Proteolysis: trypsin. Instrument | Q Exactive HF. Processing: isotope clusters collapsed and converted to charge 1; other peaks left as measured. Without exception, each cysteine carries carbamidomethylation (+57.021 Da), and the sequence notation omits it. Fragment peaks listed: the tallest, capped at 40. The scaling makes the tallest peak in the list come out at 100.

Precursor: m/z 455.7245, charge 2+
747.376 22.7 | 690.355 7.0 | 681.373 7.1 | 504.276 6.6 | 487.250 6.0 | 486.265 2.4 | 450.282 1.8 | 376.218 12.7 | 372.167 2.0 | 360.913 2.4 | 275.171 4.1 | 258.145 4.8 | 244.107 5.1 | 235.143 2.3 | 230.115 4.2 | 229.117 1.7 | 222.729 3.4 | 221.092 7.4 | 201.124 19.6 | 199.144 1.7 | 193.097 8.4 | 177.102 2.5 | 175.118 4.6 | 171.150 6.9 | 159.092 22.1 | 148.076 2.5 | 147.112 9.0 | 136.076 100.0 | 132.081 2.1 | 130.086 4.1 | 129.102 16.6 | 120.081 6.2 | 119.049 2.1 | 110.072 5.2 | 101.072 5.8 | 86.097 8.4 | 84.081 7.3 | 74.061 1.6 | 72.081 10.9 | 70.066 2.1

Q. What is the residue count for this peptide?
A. Residue count: 7.

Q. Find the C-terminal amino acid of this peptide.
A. K, that is, lysine.

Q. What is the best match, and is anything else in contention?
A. YGWQTQK - 99%

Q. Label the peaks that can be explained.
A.
m/z 147.112: y1
m/z 275.171: y2
m/z 376.218: y3
m/z 504.276: y4
m/z 690.355: y5
m/z 747.376: y6
m/z 221.092: b2
m/z 129.102: y1-H2O
m/z 130.086: y1-NH3
m/z 258.145: y2-NH3
m/z 486.265: y4-H2O
m/z 487.250: y4-NH3
m/z 193.097: a2
m/z 230.115: int(QT)
m/z 244.107: int(GW)
m/z 372.167: int(GWQ)
m/z 74.061: imm T
m/z 84.081: imm K-NH3
m/z 101.072: imm Q
m/z 136.076: imm Y
m/z 159.092: imm W

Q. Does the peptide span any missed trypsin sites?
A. The peptide contains none.